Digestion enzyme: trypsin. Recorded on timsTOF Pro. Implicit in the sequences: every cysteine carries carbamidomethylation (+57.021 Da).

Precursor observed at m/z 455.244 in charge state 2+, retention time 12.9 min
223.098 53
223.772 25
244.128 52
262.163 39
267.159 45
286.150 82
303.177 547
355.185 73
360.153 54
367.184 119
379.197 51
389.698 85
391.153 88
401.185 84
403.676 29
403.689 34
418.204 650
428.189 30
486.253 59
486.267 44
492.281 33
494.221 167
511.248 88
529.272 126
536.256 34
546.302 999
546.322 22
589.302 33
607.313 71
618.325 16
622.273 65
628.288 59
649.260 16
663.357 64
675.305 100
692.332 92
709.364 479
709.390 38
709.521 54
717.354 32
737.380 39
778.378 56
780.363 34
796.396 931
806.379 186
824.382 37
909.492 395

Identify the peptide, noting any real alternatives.
* LSYKDQR (confidence 0.99)

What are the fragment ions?
244.128 [int(KD)], 286.150 [y2-17], 303.177 [y2], 355.185 [y5^2], 379.197 [int(SYK)], 389.698 [y6-18^2], 418.204 [y3], 492.281 [b4], 494.221 [int(SYKD)], 529.272 [y4-17], 546.302 [y4], 589.302 [b5-18], 607.313 [b5], 692.332 [y5-17], 709.364 [y5], 717.354 [b6-18], 778.378 [y6-18], 796.396 [y6]

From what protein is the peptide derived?
ATP-binding protein Uup (uup, Q45978), residues 533 to 539.